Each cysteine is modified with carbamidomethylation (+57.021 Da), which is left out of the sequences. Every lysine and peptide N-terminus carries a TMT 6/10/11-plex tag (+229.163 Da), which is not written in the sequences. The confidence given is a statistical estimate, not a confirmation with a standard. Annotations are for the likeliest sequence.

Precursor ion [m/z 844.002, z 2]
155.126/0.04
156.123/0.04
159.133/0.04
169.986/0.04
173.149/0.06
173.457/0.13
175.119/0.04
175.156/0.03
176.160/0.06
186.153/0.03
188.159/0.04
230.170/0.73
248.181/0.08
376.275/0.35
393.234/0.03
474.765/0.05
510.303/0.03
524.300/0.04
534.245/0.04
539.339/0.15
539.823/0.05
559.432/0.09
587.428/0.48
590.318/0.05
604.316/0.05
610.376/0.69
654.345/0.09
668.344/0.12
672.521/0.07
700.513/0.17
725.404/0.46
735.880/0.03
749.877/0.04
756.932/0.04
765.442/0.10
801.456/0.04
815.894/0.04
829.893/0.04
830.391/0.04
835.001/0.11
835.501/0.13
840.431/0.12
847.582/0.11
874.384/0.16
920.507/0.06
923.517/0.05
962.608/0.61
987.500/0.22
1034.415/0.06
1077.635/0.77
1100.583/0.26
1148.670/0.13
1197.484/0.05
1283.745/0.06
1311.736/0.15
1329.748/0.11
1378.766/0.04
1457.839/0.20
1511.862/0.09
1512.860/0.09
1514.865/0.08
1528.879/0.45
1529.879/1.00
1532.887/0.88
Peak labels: y1 +K (376.275) | y2 +Y (539.339) | y3 +A (610.376) | y4 +D (725.404) | y5 +D (840.431) | y6 +F (987.500) | y7 +I (1100.583) | b1 +K (587.428) | b2 +I (700.513) | b3 +F (847.582) | b4 +D (962.608) | b5 +D (1077.635) | b6 +A (1148.670) | b7 +Y (1311.736) | a1 (559.432) | a2 (672.521) | a7 (1283.745) | precursor-H2O^2 (835.001) | whole tag (230.170) | precursor-H2O^2 iso1 (835.501)
Best hit: KIFDDAYK, probability 0.99
Modifications: only the fixed ones
Monoisotopic mass: 1685.9961 Da
Intensity explained: 54%
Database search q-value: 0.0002
Protein: Vesicle-fusing ATPase (NSF, P46459)
Taxon: Homo sapiens
Observed mass: 1685.989 Da

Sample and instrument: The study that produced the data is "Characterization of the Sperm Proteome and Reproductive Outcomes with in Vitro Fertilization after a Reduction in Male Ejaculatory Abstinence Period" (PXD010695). Sample source (organism): Homo sapiens. Sample details: material: sperm from semen; clinical group: normal. Digestion was done with trypsin. How were the spectra acquired? On Orbitrap Fusion, using HCD.